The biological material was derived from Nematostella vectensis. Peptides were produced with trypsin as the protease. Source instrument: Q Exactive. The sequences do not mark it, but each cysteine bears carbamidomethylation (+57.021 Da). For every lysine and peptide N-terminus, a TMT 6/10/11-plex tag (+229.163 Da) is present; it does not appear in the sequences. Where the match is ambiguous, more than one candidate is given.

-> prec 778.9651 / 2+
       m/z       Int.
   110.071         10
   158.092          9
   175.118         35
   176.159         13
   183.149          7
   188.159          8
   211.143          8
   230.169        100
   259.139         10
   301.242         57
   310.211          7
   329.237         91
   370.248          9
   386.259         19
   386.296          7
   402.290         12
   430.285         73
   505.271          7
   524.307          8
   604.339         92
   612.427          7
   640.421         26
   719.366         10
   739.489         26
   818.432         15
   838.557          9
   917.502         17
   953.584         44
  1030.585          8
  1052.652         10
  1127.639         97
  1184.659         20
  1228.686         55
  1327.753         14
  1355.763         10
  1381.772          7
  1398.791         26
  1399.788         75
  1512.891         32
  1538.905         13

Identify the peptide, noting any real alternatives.
  VTPIVVDVTQTR [0.99]

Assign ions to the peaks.
230.169	tag ion
1127.639	y10
604.339	y5
329.237	b1
430.285	b2
301.242	a1
1228.686	y11
953.584	b7
175.118	y1
739.489	b5
640.421	b4
917.502	y8
818.432	y7
402.290	a2
259.139	y2-17
719.366	y6
1052.652	b8
838.557	b6
158.092	y1-17
211.143	int(PI)
1030.585	y9
524.307	int(PIVVD)
505.271	y4
310.211	int(PIV)
183.149	int(PI-28)
612.427	a4

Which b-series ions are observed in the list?
b1, b2, b4, b5, b6, b7 and b8.

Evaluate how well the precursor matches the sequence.
By calculation the m/z is 778.9641, which means an error of +1.3 ppm.